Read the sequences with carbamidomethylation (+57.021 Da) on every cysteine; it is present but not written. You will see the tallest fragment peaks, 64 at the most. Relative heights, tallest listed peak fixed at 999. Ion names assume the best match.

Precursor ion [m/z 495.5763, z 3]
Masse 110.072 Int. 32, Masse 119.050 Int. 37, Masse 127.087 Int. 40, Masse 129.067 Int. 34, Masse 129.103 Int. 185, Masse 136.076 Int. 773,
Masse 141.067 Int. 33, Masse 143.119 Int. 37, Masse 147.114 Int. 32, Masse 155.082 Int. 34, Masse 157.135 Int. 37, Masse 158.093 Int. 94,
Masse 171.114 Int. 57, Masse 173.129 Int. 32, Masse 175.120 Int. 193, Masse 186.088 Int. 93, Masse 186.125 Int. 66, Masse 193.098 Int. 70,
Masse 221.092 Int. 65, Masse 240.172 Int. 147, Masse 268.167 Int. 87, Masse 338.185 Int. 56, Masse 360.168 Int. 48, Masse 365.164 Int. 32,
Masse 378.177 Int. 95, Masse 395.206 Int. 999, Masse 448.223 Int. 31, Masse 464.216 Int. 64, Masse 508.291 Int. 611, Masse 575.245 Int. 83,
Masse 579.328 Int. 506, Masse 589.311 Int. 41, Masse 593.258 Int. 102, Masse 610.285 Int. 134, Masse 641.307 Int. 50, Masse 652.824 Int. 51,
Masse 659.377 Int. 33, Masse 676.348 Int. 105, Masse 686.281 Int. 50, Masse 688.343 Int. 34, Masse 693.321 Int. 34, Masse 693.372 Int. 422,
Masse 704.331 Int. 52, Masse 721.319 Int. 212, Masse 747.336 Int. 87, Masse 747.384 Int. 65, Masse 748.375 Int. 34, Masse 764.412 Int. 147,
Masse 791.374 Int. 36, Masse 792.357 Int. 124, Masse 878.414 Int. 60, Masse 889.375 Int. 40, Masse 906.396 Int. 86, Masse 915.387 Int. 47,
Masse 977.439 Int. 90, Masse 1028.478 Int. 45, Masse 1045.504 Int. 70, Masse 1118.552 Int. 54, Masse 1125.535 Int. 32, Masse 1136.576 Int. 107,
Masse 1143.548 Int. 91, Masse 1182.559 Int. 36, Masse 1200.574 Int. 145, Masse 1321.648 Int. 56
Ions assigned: [(175.120, "y1 +R"), (338.185, "y2 +Y"), (395.206, "y3 +G"), (508.291, "y4 +L"), (579.328, "y5 +A"), (693.372, "y6 +N"), (764.412, "y7 +A"), (1321.648, "y12"), (221.092, "b2 +YG"), (464.216, "b4 +KD"), (593.258, "b5 +E"), (721.319, "b6 +Q"), (792.357, "b7 +A"), (906.396, "b8 +N"), (977.439, "b9 +A"), (158.093, "y1-NH3"), (378.177, "y3-NH3"), (676.348, "y6-NH3"), (747.384, "y7-NH3"), (652.824, "y12-NH3²⁺"), (575.245, "b5-H2O"), (889.375, "b8-NH3"), (193.098, "a2"), (693.321, "a6"), (143.119, "internal LG-CO"), (171.114, "internal LG"), (186.088, "internal AN"), (186.125, "internal GK"), (136.076, "imm Y")]
First choice: YGKDEQANALGYR
Posterior probability: 99%
Mods: none
Formula: C64H97N19O22
Mass error: +1.0 ppm
Backbone bonds with an ion: 11 of 12
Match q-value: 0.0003
Neutral mass: 1483.707 Da
Residues the ladder does not order: K3-D4

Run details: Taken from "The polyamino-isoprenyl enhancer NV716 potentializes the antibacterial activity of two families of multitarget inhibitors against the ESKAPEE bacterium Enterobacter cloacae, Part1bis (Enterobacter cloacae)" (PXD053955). Source organism: Enterobacter cloacae. The sample: strain: ATCC 23355; material: cell lysate; extract: streptavidin enrichment of click-labelled proteins. Cleavage enzyme: trypsin. Data were collected on Q Exactive Plus. These are deconvoluted peaks, so an ion of higher charge, the precursor included, can appear at its 1+ m/z.